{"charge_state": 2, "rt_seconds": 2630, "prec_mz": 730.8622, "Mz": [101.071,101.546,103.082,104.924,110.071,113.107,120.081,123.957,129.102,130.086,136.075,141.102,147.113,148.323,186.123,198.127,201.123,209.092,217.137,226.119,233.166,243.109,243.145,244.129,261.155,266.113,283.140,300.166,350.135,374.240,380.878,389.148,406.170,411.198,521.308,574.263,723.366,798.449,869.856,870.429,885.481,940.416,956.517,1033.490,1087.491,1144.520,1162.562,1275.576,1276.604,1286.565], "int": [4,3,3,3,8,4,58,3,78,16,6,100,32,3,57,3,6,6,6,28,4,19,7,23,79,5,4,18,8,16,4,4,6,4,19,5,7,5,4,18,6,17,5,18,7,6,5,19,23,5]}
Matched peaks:
261.155  y2
129.102  y1-H2O
120.081  F immonium
186.123  b1
147.113  y1
244.129  y2-NH3
243.109  NQ internal
521.308  y4
300.166  b2
870.429  y7
1033.490  y8
940.416  b7
374.240  y3
130.086  y1-NH3
350.135  FSD internal
723.366  y6
1087.491  b8
243.145  y2-H2O
1144.520  y9-NH3
406.170  NQY internal
136.075  Y immonium
574.263  b4-NH3
283.140  b2-NH3
411.198  b3-NH3
101.071  Q immonium
Possible identities:
#1 (cam)-KNQYFSDFINK	65%
#2 K(cam)NQYFSDFINK	20%

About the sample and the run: Sample conditions: organism: Helicobacter pylori. The peptides come from proteins digested with trypsin.